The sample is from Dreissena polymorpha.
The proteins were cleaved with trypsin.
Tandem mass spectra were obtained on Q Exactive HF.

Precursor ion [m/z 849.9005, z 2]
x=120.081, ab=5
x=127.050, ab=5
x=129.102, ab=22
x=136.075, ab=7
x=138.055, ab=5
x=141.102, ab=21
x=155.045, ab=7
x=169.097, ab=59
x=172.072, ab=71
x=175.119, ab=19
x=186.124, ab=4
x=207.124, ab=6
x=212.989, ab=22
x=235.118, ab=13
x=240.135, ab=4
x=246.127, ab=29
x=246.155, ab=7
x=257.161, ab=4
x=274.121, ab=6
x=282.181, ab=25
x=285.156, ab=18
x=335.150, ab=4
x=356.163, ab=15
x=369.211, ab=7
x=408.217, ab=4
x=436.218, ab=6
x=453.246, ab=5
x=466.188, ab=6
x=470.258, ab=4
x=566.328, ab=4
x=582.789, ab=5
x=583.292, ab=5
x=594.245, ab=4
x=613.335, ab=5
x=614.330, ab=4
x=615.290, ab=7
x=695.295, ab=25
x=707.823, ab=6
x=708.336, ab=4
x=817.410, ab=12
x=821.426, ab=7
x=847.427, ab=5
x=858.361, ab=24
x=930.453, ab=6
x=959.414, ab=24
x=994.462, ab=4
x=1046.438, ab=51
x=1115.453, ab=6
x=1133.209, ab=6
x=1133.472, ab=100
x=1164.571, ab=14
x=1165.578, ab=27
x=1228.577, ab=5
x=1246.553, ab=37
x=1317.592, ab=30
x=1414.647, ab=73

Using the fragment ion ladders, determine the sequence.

A precursor at m/z 849.9005 with charge 2+ means a neutral mass of 1697.786 Da.

y series, C-terminal residue first, counted from water plus a proton (19.018):
y1 175.119: +156.101 = R
y2 335.150: +160.031 = C(+57.02)
y3 466.188: +131.038 = M
y4 594.245: +128.057 = Q
y5 695.295: +101.050 = T
y6 858.361: +163.066 = Y
y7 959.414: +101.053 = T
y8 1046.438: +87.024 = S
y9 1133.472: +87.034 = S
y10 1246.553: +113.081 = L/I
y11 1317.592: +71.039 = A
y12 1414.647: +97.055 = P
End of the y ladder to MH+: 284.15 = a gap consistent with F + H, or Q + R

b series from the N-terminal end, starting value H+ (1.007):
b2 172.072: +171.065 = a gap consistent with G + N
b3 285.156: +113.084 = L/I
b5 453.246: +168.090 = a gap consistent with A + P
b6 566.328: +113.082 = L/I

Sequence with mass gaps: [171.065]LPALSSTYTQMC(cam)R. Any L could be I.

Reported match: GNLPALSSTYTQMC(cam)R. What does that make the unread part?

GN weighs 171.064, for the gap of 171.065.
Peptide mass: 1697.787 Da (calculated).

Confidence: high
Matched peaks: 136.08 -> imm. Y | 141.10 -> int PA-CO | 155.05 -> b2-NH3+ | 169.10 -> int PA | 172.07 -> b2+ | 175.12 -> y1+ | 257.16 -> a3+ | 282.18 -> int LPA | 285.16 -> b3+ | 335.15 -> y2+ | 369.21 -> int PALS | 436.22 -> b5-NH3+ | 453.25 -> b5+ | 466.19 -> y3+ | 566.33 -> b6+ | 594.25 -> y4+ | 695.30 -> y5+ | 707.82 -> y12++ | 858.36 -> y6+ | 959.41 -> y7+ | 1046.44 -> y8+ | 1115.45 -> y9-H2O+ | 1133.47 -> y9+ | 1246.55 -> y10+ | 1317.59 -> y11+ | 1414.65 -> y12+